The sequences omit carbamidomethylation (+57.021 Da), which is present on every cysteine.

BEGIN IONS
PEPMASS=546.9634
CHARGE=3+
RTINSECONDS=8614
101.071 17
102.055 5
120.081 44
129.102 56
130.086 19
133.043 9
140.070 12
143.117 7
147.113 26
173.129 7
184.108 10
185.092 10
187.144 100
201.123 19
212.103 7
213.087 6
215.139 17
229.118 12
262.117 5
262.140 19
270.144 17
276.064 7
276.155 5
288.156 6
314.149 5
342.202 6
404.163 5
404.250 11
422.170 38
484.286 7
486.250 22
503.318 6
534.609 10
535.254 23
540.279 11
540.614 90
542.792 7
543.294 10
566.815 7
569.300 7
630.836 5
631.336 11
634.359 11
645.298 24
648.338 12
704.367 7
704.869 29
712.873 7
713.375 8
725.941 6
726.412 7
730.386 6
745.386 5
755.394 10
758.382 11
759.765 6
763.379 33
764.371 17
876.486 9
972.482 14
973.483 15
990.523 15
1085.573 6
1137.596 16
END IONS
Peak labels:
immonium E	102.06
immonium F	120.08
y1-H2O+	129.10
y1-NH3+	130.09
y1+	147.11
a2+	187.14
b2+	215.14
internal-LSS-H2O	270.14
y2+	276.16
internal-LSS	288.16
y3+	404.25
y4+	503.32
y9++	569.30
y5+	634.36
y12-NH3++	704.37
y12++	712.87
y12++ iso1	713.38
b7-H2O+	745.39
b8+	876.49
y8+	990.52
y9+	1137.60
Possible identities:
1) TLSSIFNIEMVKEK (very strong, 99%)
Formula: C73H123N17O23S | Error: -0.9 ppm | Explained intensity: 40% | Cleavages seen: 9 of 13 | From protein: ATP synthase mitochondrial F1 complex assembly factor 1 (ATPAF1, Q5TC12) | Organism: Homo sapiens | Order not shown by the fragments: T1-L2, S3-I5, N7-I8

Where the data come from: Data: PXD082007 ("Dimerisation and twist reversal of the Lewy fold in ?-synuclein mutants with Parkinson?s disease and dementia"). This sample is of Homo sapiens origin. Conditions of this sample: material: brain; extract: sarkosyl-insoluble fraction; method: label-free LC-MS/MS, Q Exactive Plus. The proteins were cleaved with trypsin. Fragmentation technique: HCD.